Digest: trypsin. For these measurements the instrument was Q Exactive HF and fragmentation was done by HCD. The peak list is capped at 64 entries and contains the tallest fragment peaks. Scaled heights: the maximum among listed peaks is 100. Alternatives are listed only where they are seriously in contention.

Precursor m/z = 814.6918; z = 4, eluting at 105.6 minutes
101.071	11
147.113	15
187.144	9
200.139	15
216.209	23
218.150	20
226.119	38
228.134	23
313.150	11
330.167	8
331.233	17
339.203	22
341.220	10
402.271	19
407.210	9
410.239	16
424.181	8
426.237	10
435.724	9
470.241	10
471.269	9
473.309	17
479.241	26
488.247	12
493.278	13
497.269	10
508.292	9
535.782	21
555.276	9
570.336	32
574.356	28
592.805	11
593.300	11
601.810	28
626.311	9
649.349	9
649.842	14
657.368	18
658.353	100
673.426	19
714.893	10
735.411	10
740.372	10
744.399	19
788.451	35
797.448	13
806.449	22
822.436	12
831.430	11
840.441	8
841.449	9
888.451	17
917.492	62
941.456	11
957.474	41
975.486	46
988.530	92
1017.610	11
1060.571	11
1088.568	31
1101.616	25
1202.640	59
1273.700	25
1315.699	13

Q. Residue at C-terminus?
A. It is lysine (K).

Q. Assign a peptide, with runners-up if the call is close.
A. RLSNVSSSGSINLLESPQLATLAEDVTAALAK (99%)

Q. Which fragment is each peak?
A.
mz,ion
101.071,Q immonium
147.113,y1
200.139,y2-H2O
218.150,y2
226.119,PQ internal
228.134,IN internal
313.150,SPQ internal
330.167,LES internal
331.233,y3
339.203,PQL internal
341.220,INL internal
402.271,y4
407.210,b8-H2O++
410.239,PQLA internal
426.237,SPQL internal
435.724,b9-H2O++
471.269,b4
473.309,y5
479.241,b10-H2O++
488.247,b10++
535.782,b11-H2O++
570.336,b5
574.356,y6
592.805,b12-H2O++
593.300,b12-NH3++
601.810,b12++
649.349,b13-H2O++
649.842,b13-NH3++
657.368,b6
658.353,b13++
673.426,y7
714.893,b14++
744.399,b7
788.451,y8
797.448,y16-H2O++
806.449,y16++
831.430,b8
841.449,y17-NH3++
888.451,b9
917.492,y9
957.474,b10-H2O
975.486,b10
988.530,y10
1060.571,a11
1088.568,b11
1101.616,y11
1273.700,y13
1315.699,b13

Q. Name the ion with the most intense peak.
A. The peak at m/z 658.353 comes from b13++, that is, the first 13 residues (RLSNVSSSGSINL), charge 2+.

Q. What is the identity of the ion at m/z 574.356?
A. m/z 574.356: y6, the last 6 residues (TAALAK), charge 1+.

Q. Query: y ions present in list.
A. y1, y2, y3, y4, y5, y6, y7, y8, y9, y10, y11, y13 and y16.